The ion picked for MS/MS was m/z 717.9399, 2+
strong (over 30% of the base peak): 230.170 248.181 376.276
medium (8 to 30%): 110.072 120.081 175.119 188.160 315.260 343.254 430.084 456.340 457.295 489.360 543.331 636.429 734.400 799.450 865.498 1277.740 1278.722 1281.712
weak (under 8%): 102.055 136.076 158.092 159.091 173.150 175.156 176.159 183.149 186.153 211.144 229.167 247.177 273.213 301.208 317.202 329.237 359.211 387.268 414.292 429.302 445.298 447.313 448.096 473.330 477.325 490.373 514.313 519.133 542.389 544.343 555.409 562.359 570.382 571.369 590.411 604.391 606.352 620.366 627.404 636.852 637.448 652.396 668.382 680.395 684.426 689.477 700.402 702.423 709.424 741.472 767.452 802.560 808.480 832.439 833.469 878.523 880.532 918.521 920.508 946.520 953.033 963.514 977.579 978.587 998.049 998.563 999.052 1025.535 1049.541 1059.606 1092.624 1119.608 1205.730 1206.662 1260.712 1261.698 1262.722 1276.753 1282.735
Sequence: (tmt)-LNLGGDFIK(tmt)
Confidence: confident
Next best: none
Calculated monoisotopic mass: 1433.8648 Da | Precursor mass error: +0.3 ppm | Bond coverage: 8 of 8 | Protein's organism: Homo sapiens | Precursor neutral mass: 1433.865 Da
Peaks accounted for: immonium F (120.081), whole tag (230.170), a1 (315.260), b1 (343.254), y1 (376.276), a2 (429.302), b2 (457.295), y2 (489.360), a3 (542.389), b3 (570.382), b4 (627.404), y3 (636.429), b5 (684.426), precursor-NH3^2 (709.424), b6 (799.450), y5 (808.480), y6 (865.498), a7 (918.521), b7 (946.520), y7 (978.587), b8 (1059.606), y8 (1092.624)
Likely interfering peptide: (tmt)-SGVFNVSELVR (2+, m/z 718.41): y1 (175.119), b5 (734.400), b6 (833.469), b7 (920.508), b8 (1049.541), b10 (1261.698)

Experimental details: The sample is from Homo sapiens. Recorded for this sample: run type: fraction series; material: synovial tissue; mixed groups: rheumatoid arthritis pools and osteoarthritis pools; extract: high pH reversed-phase peptide fraction. The peptides come from proteins digested with trypsin. How were the spectra acquired? On Q Exactive, using HCD.